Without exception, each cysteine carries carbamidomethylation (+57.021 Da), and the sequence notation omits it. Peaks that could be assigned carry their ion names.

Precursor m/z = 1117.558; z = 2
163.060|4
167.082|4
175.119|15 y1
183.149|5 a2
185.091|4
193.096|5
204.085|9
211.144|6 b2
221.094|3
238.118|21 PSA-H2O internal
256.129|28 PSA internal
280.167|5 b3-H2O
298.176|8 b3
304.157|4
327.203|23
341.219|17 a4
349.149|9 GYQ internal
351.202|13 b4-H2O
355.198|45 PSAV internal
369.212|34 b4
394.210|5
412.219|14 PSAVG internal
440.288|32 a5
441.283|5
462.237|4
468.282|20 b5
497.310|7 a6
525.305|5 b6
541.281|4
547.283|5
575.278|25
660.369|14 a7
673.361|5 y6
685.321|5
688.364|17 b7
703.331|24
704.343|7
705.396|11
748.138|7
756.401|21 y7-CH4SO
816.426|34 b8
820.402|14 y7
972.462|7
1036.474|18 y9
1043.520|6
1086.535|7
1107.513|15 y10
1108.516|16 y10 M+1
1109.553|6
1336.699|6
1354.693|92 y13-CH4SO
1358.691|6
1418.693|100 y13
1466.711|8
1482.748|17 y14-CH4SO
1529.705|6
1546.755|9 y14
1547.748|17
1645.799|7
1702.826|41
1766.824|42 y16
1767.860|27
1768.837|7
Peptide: IPSAVGYQPTLATDM[Oxidation]GGLQE[Methyl]R
Est. probability: 0.60
Precursor neutral mass: 2233.101 Da

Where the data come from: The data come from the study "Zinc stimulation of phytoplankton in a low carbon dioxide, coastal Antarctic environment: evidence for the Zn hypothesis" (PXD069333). Cleaved with trypsin. The instrument was Orbitrap Fusion.